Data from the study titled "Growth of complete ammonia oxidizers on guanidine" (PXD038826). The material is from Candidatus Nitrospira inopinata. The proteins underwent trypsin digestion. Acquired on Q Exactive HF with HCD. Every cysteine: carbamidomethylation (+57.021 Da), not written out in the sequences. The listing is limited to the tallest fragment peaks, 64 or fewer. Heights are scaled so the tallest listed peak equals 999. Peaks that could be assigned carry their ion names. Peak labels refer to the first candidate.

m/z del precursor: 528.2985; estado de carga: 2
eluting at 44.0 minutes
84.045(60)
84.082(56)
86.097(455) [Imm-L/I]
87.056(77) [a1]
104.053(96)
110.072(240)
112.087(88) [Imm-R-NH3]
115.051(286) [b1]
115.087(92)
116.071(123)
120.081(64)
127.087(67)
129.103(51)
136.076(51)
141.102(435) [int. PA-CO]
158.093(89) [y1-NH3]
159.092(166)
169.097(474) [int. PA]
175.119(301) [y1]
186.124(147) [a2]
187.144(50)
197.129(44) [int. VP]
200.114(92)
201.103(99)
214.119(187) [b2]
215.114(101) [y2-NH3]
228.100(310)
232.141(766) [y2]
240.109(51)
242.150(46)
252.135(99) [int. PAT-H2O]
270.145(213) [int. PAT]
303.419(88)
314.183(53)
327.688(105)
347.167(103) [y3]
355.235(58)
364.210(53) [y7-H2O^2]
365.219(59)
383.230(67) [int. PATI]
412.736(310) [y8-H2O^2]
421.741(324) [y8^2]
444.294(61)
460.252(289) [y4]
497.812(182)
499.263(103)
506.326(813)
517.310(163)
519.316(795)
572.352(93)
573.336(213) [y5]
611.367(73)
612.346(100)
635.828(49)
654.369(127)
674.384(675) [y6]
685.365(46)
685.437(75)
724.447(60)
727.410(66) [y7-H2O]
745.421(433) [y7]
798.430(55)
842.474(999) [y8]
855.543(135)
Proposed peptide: [+43.0058]-AVPATIIDGR
Match confidence: 0.85
Other contenders: other [0.15]
PTMs: carbamylation on the N-terminus
Elemental formula: C45H78N14O15
Error: +5.1 ppm
Cleavages seen: 9 of 9
Protein match: Putative Thioredoxin (NITINOP_2086, A0A0S4KZB4)
Protein positions: 54-63
Order taken from the database: none